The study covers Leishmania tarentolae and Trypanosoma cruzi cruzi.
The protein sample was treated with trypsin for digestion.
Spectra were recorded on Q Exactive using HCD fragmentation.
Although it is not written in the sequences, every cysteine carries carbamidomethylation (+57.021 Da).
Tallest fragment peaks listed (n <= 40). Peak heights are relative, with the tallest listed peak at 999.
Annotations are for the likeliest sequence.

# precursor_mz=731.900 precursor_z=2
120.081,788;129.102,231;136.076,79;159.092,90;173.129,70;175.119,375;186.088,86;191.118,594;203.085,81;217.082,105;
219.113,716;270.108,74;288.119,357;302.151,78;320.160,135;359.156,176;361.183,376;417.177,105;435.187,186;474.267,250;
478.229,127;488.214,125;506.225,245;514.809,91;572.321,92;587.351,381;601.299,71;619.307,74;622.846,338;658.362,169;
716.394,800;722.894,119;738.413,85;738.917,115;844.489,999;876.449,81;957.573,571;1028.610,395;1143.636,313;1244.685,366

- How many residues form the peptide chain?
  A total of 13 residues.

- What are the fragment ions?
  - 175.119: y1
- 361.183: y3
- 474.267: y4
- 587.351: y5
- 716.394: y6
- 844.489: y7
- 957.573: y8
- 1028.610: y9
- 514.809: y9 2+
- 1143.636: y10
- 572.321: y10 2+
- 1244.685: y11
- 622.846: y11 2+
- 658.362: y12 2+
- 219.113: b2
- 320.160: b3
- 435.187: b4
- 506.225: b5
- 619.307: b6
- 876.449: b8
- 302.151: b3-H2O
- 417.177: b4-H2O
- 488.214: b5-H2O
- 601.299: b6-H2O
- 191.118: a2
- 478.229: a5
- 722.894: precursor-H2O 2+
- 217.082: TD internal
- 270.108: ATD-H2O internal
- 288.119: ATD internal
- 359.156: ATDA internal
- 120.081: F immonium

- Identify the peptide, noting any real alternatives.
  FATDALKELLGER [0.99]

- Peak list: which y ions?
  y1, y3, y4, y5, y6, y7, y8, y9, y10, y11 and y12.

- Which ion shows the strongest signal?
  The identity of the m/z 844.489 peak is y7: the last 7 residues (KELLGER), charge 1+.